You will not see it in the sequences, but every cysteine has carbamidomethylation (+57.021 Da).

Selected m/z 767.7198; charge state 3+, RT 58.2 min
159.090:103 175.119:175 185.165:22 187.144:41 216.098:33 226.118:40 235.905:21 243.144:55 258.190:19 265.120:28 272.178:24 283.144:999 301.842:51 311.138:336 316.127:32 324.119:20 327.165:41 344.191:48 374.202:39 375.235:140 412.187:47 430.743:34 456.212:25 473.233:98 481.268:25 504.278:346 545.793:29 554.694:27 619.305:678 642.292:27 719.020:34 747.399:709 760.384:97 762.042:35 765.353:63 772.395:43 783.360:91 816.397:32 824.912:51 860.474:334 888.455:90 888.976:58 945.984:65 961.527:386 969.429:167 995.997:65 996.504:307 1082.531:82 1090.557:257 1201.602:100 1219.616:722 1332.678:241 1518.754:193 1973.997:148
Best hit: FYTNKEWIEETLKDESLR 0.99
Modified residues: none
Bond coverage: 14 of 17
Source protein: leucine--tRNA ligase (SMACR_08166, A0A8S8ZKG9)
Neutral mass: 2300.138 Da
Order not shown by the fragments: F1-Y2, K5-E6, S16-L17
Fragment ions: 175.119: y1+; 375.235: y3+; 504.278: y4+; 619.305: y5+; 747.399: y6+; 374.202: y6++; 860.474: y7+; 430.743: y7++; 961.527: y8+; 481.268: y8++; 1090.557: y9+; 545.793: y9++; 1219.616: y10+; 1332.678: y11+; 1518.754: y12+; 888.455: y14++; 995.997: y16++; 311.138: b2+; 412.187: b3+; 783.360: b6+; 969.429: b7+; 1082.531: b8+; 1201.602: y10-H2O+; 1973.997: y16-NH3+; 765.353: b6-H2O+; 283.144: a2+; 762.042: precursor-NH3+++; 216.098: internal-TN; 243.144: internal-NK; 265.120: internal-YT; 316.127: internal-EW; 344.191: internal-TNK; 473.233: internal-TNKE; 159.090: Imm-W

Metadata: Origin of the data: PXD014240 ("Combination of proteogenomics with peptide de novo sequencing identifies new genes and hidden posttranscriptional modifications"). The analysed material came from Sordaria macrospora. Experimental condition: strain: R19027 (wild type); genotype: wild type; genome: PRJNA391581; material: mycelium; time: 7 days; medium: BMM liquid medium; method: trypsin digestion, pH 8. Proteins were subjected to digestion with trypsin.